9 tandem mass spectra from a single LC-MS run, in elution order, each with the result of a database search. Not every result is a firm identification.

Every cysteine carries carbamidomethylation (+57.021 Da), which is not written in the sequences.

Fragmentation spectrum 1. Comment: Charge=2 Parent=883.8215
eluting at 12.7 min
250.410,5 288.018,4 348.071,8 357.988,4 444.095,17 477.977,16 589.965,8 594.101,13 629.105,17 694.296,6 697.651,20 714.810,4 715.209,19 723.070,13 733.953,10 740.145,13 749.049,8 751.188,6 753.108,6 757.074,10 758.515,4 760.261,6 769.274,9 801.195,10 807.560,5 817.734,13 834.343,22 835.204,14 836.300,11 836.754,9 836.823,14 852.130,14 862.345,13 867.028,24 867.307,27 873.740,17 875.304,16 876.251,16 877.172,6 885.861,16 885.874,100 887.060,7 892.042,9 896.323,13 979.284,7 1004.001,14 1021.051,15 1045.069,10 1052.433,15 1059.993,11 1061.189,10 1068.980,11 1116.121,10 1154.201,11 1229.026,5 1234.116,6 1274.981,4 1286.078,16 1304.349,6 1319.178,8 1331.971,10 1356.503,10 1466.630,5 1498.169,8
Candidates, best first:
  NQGGY[+79.9663]DRYSGGNY[+79.9663]R 30%
  NQGGY[+79.9663]DRY[+79.9663]SGGNYR 25%
Positional isomers that this scan does not fully resolve.
Interpreted peaks (first sequence): [(896.323, "y7"), (1052.433, "y8"), (715.209, "b6"), (875.304, "precursor-NH3^2")]

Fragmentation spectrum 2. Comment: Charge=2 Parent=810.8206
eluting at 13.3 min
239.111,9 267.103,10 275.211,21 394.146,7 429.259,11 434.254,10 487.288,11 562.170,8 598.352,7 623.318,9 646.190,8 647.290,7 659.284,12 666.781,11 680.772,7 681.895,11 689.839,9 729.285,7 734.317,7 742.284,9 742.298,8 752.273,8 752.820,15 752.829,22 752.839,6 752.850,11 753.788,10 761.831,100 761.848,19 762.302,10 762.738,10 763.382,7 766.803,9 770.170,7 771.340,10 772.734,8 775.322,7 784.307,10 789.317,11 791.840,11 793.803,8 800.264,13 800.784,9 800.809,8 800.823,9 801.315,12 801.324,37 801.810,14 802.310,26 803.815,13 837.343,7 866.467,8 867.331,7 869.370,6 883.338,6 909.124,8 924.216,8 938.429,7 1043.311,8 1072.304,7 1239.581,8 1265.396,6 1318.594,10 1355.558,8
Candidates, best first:
  HEY[+79.9663]ELNST[+79.9663]PDKK 45%
  HEY[+79.9663]ELNS[+79.9663]TPDKK 40%
Positional isomers that this scan does not fully resolve.
Protein's organism: Homo sapiens
Interpreted peaks (first sequence): [(275.211, "y2"), (487.288, "y4"), (742.298, "y11^2"), (752.273, "b5"), (761.831, "precursor-H3PO4^2"), (802.310, "precursor-NH3^2")]

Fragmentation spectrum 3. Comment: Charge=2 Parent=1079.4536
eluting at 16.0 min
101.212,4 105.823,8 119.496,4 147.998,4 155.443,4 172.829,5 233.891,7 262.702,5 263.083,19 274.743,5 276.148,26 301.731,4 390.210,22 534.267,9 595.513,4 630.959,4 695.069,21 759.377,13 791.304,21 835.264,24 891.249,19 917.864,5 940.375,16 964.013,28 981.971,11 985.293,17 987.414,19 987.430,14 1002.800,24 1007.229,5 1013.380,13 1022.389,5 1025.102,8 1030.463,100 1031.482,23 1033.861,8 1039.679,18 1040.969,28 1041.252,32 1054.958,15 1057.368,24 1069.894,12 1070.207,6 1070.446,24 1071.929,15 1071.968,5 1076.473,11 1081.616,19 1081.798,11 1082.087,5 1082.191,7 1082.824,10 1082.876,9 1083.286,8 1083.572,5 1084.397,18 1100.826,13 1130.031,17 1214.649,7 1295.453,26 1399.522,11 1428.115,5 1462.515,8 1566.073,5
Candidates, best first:
  S[+79.9663]PPREGSQGELT[+79.9663]PANSQSR 40%
  SPPREGS[+79.9663]QGELT[+79.9663]PANSQSR 10%
  S[+79.9663]PPREGS[+79.9663]QGELTPANSQSR 5%
Positional isomers that this scan does not fully resolve.
Interpreted peaks (first sequence): [(390.210, "y3"), (759.377, "y7"), (940.375, "y8"), (791.304, "b7"), (1399.522, "b12"), (987.430, "y18-NH3^2"), (1030.463, "precursor-H3PO4^2"), (1070.446, "precursor-H2O^2")]

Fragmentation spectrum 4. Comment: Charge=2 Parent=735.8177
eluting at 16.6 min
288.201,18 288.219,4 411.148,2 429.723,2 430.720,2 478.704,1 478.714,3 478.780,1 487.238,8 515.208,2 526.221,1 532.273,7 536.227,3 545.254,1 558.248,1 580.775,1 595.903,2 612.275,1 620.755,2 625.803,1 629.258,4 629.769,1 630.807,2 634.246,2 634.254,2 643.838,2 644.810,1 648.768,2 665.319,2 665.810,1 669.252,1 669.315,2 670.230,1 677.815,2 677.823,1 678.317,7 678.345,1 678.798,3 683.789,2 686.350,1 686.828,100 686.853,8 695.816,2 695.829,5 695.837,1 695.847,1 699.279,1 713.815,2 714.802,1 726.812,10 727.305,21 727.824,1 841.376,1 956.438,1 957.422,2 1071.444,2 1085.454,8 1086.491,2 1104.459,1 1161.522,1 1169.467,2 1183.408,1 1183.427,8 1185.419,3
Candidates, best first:
  NVADDTRS[+79.9663]EDLR 80%
  NVADDT[+79.9663]RSEDLR 20%
Positional isomers that this scan does not fully resolve.
Protein's organism: Homo sapiens
Interpreted peaks (first sequence): [(288.201, "y2"), (532.273, "y4"), (699.279, "y5"), (956.438, "y7"), (478.714, "y7^2"), (1071.444, "y8"), (536.227, "y8^2"), (629.258, "y10^2"), (678.798, "y11^2"), (515.208, "b5"), (1183.427, "b10"), (648.768, "b11^2"), (429.723, "y7-H3PO4^2"), (487.238, "y8-H3PO4^2"), (1169.467, "y9-NH3"), (620.755, "y10-NH3^2"), (841.376, "b8-H3PO4"), (1085.454, "b10-H3PO4"), (686.828, "precursor-H3PO4^2"), (726.812, "precursor-H2O^2"), (727.305, "precursor-NH3^2")]

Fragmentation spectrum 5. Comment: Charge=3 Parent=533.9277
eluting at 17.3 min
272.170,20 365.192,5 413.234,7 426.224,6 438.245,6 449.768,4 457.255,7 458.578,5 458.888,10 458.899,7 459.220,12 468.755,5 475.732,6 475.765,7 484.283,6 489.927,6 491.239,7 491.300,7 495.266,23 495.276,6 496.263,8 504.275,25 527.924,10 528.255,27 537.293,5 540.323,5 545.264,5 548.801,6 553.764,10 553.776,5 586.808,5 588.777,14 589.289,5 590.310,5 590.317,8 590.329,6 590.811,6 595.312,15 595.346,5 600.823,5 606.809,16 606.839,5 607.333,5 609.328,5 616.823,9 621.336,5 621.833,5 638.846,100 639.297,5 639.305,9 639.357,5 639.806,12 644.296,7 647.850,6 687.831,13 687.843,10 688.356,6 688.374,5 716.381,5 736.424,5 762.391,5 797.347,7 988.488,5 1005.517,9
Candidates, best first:
  QPPTAAGRPVDAS[+79.9663]PR 90%
Chemical formula: C64H107N22O24P | Backbone bonds with an ion: 5 of 14 | Protein's organism: Homo sapiens | Order taken from the database: A5-S13, P14-R15
Interpreted peaks: [(272.170, "y2"), (588.777, "y11^2"), (639.305, "y12^2"), (687.831, "y13^2"), (458.888, "y13^3"), (491.239, "y14^3"), (468.755, "y9-H3PO4^2"), (504.275, "y10-H3PO4^2"), (590.317, "y12-H3PO4^2"), (638.846, "y13-H3PO4^2"), (762.391, "b8-NH3"), (527.924, "precursor-H2O^3"), (528.255, "precursor-NH3^3"), (459.220, "y13^3+i"), (639.806, "y12^2+i")]

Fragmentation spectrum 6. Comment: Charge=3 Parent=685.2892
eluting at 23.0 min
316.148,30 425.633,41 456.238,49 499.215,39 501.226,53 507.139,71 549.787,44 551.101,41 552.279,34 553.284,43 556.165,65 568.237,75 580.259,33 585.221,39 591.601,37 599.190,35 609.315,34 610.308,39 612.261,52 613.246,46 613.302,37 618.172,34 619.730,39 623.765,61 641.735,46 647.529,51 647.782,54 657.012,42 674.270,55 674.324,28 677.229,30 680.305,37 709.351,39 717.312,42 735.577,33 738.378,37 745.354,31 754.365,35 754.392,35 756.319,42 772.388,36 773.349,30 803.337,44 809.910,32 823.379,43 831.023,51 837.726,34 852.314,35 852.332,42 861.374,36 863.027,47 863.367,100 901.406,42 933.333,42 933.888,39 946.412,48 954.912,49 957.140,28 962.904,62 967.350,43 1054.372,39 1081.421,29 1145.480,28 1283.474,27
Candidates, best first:
  IGGDAGTSLNSNDY[+79.9663]GYGGQK 55%
Interpreted peaks: [(552.279, "y5"), (852.332, "y7"), (967.350, "y8"), (641.735, "y11^2"), (772.388, "b9"), (754.365, "b9-H2O")]

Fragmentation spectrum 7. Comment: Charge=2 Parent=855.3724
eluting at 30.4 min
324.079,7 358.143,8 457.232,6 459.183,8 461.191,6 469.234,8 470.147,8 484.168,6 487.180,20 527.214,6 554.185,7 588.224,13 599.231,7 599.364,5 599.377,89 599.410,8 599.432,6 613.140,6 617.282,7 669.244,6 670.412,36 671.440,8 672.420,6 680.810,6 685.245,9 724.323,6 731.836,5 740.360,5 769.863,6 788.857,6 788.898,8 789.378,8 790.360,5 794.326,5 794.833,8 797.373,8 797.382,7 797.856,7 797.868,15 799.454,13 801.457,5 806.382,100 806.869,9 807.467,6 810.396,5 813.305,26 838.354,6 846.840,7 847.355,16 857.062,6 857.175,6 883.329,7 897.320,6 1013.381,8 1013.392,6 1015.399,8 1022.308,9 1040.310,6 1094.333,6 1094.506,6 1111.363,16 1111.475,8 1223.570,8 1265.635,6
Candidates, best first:
  NQDEES[+79.9663]QEAPELLK 90%
Chemical formula: C67H109N18O32P | Backbone bonds with an ion: 5 of 13 | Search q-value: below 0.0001 | Protein's organism: Homo sapiens | Order taken from the database: N1-E4, S6-Q7, P10-K14
Interpreted peaks: [(599.377, "y5"), (670.412, "y6"), (799.454, "y7"), (1094.506, "y9"), (1223.570, "y10"), (487.180, "b4"), (1040.310, "b8"), (1111.363, "b9"), (470.147, "b4-NH3"), (685.245, "b6-H3PO4"), (813.305, "b7-H3PO4"), (1022.308, "b8-H2O"), (1013.381, "b9-H3PO4"), (1094.333, "b9-NH3"), (459.183, "a4"), (806.382, "precursor-H3PO4^2"), (846.840, "precursor-NH3^2")]

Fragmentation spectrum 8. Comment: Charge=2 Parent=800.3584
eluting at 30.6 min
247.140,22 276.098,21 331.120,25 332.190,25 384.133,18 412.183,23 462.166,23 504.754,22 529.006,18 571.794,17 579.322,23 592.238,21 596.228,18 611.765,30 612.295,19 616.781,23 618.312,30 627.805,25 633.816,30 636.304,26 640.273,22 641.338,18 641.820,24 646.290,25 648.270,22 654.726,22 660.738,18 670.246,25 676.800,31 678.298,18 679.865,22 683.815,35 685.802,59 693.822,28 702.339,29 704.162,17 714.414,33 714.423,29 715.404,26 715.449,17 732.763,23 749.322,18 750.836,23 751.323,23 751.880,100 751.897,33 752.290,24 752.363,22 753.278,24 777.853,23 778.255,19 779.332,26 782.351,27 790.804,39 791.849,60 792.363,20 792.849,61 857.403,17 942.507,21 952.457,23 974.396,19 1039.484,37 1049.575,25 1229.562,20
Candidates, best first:
  VMENSSGT[+79.9663]PDILTR 90%
Chemical formula: C62H107N18O27PS | Backbone bonds with an ion: 4 of 13 | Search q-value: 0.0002 | Protein's organism: Homo sapiens | Order taken from the database: M2-S5, G7-T8, P9-R14
Interpreted peaks: [(714.414, "y6"), (952.457, "y8"), (1039.484, "y9"), (750.836, "y13^2"), (648.270, "b6"), (571.794, "y11-H3PO4^2"), (611.765, "y11-H2O^2"), (636.304, "y12-H3PO4^2"), (676.800, "y12-NH3^2"), (791.849, "precursor-NH3^2")]

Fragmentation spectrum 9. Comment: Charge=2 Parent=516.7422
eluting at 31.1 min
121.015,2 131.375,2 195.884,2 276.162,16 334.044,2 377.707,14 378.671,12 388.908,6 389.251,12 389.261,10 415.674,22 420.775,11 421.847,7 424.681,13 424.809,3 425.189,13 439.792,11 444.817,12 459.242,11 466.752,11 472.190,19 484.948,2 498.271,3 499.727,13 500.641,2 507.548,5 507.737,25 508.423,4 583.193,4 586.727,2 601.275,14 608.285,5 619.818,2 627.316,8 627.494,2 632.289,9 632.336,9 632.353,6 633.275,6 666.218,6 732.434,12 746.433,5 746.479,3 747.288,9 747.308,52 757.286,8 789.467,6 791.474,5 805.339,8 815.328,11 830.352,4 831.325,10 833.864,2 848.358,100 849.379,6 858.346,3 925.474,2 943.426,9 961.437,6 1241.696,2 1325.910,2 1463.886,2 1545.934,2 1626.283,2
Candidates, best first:
  ALTDY[+79.9663]ITR 99%
Chemical formula: C42H70N11O17P | Backbone bonds with an ion: 6 of 7 | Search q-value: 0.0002 | Protein's organism: Homo sapiens | Order taken from the database: T7-R8
Interpreted peaks: [(276.162, "y2"), (389.251, "y3"), (632.289, "y4"), (747.308, "y5"), (848.358, "y6"), (424.681, "y6^2"), (961.437, "y7"), (830.352, "y6-H2O"), (831.325, "y6-NH3"), (415.674, "y6-H2O^2"), (943.426, "y7-H2O"), (507.737, "precursor-H2O^2")]

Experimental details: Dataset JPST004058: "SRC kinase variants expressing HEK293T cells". The sample comes from Homo sapiens. Sample conditions: strain: HEK293T; material: cell lysate; extract: TiO2 phosphopeptide enrichment. The proteins underwent trypsin digestion.